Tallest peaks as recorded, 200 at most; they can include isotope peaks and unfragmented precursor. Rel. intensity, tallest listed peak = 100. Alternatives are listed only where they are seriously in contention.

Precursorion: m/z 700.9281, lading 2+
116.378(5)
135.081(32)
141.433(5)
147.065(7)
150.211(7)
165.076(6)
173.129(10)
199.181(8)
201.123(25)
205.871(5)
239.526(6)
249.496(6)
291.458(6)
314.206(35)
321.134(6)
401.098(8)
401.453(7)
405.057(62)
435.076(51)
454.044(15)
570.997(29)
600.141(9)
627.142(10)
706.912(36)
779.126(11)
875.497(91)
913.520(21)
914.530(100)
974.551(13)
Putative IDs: {"SIIIVPGYGLAVAK": 0.90}
Calculated monoisotopic mass: 1399.8439 Da
Intensity explained: 27%
Bonds covered: 4 of 13
Precursor neutral mass: 1399.842 Da
Stretches of unproven order: S1-I2, P6-K14
Interpreted peaks: 173.129 a2, 201.123 b2, 314.206 b3, 875.497 y9, 974.551 y10

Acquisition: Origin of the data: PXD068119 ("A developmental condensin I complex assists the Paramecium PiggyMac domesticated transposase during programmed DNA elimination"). Derived from Paramecium tetraurelia. Protein cleavage by trypsin. Note that the instrument was timsTOF Pro 2.